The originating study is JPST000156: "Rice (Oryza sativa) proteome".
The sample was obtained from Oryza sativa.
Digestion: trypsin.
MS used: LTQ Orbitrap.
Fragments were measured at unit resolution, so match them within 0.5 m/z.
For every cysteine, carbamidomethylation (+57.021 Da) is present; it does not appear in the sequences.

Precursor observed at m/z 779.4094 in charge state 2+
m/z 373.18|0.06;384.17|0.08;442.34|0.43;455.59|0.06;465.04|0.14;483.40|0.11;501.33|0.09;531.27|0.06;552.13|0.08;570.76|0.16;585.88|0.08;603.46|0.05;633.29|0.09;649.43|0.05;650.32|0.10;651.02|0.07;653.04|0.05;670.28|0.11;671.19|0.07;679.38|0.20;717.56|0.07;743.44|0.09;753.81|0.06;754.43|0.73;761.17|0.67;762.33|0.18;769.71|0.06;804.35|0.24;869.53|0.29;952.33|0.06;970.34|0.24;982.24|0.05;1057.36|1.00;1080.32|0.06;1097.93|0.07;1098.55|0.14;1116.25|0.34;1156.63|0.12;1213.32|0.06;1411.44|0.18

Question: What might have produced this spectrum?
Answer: TVGGSVSTDPSQPVVK [confident]

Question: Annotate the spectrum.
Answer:
m/z 442.34: y4
m/z 754.43: y7
m/z 869.53: y8
m/z 1057.36: y10
m/z 1156.63: y11
m/z 651.02: y13 2+
m/z 679.38: y14 2+
m/z 501.33: b6
m/z 804.35: b9
m/z 1116.25: b12
m/z 1213.32: b13
m/z 1411.44: b15
m/z 952.33: y9-H2O
m/z 670.28: y14-H2O 2+
m/z 384.17: b5-H2O
m/z 483.40: b6-H2O
m/z 1098.55: b12-H2O
m/z 970.34: b11-H2O or y9

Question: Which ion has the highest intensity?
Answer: m/z 1057.36, ion y10, the last 10 residues (STDPSQPVVK), charge 1+.

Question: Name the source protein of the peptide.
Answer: Os01g0258600 protein (Os01g0258600, Q0JNX8), residues 17 to 32; number of other genes with the same peptide: 1.

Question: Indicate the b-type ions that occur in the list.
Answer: b6, b9, b12, b13 and b15.

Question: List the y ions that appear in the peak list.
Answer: y4, y7, y8, y10, y11, y13 and y14.